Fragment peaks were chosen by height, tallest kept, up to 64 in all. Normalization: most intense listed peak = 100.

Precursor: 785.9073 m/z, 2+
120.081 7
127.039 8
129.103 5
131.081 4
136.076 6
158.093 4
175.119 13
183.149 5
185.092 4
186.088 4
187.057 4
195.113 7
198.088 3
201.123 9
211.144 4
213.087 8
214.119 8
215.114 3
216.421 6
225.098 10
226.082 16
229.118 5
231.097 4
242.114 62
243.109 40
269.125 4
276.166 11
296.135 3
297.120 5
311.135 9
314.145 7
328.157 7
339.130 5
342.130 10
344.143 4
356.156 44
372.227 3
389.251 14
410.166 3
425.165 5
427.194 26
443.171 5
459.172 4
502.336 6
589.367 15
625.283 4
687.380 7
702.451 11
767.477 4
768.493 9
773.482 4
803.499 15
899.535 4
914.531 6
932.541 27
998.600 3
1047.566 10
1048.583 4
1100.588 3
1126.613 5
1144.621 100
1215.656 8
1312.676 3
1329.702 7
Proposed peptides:
1. (+42.01)-AQNAPDETLSLLTR 99%
Elemental formula: C66H111N19O25
Monoisotopic mass: 1569.7999 Da
Error: +0.1 ppm
Share of listed intensity explained: 74%
Cleavages seen: 12 of 13
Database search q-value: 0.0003
Source protein: Roadblock/LAMTOR2 domain-containing protein (AA0117_g7607, A0A177E2T5)
Location: 2-15
Residues the ladder does not order: A1-Q2
Fragment matches:
ion	m/z
y1	175.119
y2	276.166
y3	389.251
y4	502.336
y5	589.367
y6	702.451
y7	803.499
y8	932.541
y9	1047.566
y10	1144.621
y11	1215.656
y12	1329.702
b2	242.114
b3	356.156
b4	427.194
y1-NH3	158.093
y3-NH3	372.227
y8-H2O	914.531
y10-H2O	1126.613
y12-NH3	1312.676
b3-NH3	339.130
b4-NH3	410.166
a2	214.119
internal PD-CO	185.092
internal NA	186.088
internal LS	201.123
internal PD	213.087
internal QN-CO	215.114
internal ET	231.097
internal QN	243.109
internal QNA	314.145
internal PDE	342.130

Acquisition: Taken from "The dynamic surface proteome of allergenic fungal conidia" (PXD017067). Conditions of this sample: organism: Alternaria alternata; material: resting conidia. Protease: trypsin. Spectra from Q Exactive.